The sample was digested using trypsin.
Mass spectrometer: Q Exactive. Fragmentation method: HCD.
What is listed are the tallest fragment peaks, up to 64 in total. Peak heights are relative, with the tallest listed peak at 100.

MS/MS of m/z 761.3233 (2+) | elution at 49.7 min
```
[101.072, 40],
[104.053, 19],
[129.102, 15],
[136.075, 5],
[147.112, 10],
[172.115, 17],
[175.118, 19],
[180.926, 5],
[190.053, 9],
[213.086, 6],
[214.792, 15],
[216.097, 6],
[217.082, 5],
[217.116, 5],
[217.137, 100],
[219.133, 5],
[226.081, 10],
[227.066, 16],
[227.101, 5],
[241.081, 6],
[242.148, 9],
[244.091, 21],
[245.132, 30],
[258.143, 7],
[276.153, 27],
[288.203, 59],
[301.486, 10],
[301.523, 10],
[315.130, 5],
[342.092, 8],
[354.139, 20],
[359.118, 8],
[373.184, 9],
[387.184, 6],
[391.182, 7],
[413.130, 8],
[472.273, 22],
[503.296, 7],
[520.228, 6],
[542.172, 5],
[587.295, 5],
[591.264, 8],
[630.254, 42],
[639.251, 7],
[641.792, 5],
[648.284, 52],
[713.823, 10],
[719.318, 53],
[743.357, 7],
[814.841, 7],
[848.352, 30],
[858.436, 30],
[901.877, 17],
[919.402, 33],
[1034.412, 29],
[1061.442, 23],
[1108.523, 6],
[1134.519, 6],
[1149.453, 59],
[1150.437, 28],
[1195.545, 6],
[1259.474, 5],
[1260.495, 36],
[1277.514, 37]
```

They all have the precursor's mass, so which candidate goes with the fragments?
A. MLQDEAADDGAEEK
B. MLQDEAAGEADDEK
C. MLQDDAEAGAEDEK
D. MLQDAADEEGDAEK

The answer is C.

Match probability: 0.99
Explained peaks:
a2 217.137
y11 1149.453
y7 719.318
y6 648.284
y12-H2O++ 630.254
Q immonium 101.072
y12 1277.514
y12-NH3 1260.495
y9 919.402
b2 245.132
y8 848.352
y10 1034.412
y2 276.153
int QD 244.091
M immonium 104.053
y1-H2O 129.102
y1 147.112
b3 373.184
int LQ 242.148
int QDD 359.118
y5 591.264
y3 391.182
y12++ 639.251
y2-H2O 258.143
int QD-CO 216.097
y4 520.228